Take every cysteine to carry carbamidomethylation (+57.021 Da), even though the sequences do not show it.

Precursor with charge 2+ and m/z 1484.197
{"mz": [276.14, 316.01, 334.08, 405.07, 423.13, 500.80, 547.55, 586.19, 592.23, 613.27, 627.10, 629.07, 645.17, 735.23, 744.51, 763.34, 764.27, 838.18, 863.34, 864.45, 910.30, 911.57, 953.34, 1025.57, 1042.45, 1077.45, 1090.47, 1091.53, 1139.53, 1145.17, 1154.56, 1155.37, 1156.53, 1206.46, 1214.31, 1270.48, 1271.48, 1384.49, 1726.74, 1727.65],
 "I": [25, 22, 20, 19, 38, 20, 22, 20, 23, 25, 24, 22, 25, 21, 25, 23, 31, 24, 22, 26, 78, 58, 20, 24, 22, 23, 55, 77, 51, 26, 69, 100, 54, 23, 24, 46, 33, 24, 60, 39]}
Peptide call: TTLSDMVDSEYPFVIDPM(+15.99)PNLYFTR, 80%; alternatively TTLSDM(+15.99)VDSEYPFVIDPMPNLYFTR, 5%
Too few site-determining ions to place the modification firmly.
Protein match: Arginine deiminase (arcA, D6GTZ4)
Location: 139-163
Ion assignments, taking the likeliest candidate:
ion	m/z
y2+	276.14
b3+	316.01
y3-H2O+	405.07
y3+	423.13
y4+	586.19
b8+	863.34
y7+	910.30
y9+	1154.56
a11+	1214.31

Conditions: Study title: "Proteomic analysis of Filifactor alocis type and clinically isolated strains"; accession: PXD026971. Taxonomy: Filifactor alocis. Conditions of this sample: material: cells; medium: fastidious anaerobe agar; time: 3 days; extract: tryptic digest (PreOmics iST). Digestion: trypsin. Fragmentation was carried out by HCD, with Orbitrap Fusion as the instrument. Expect fragment mass errors of up to 0.5 m/z.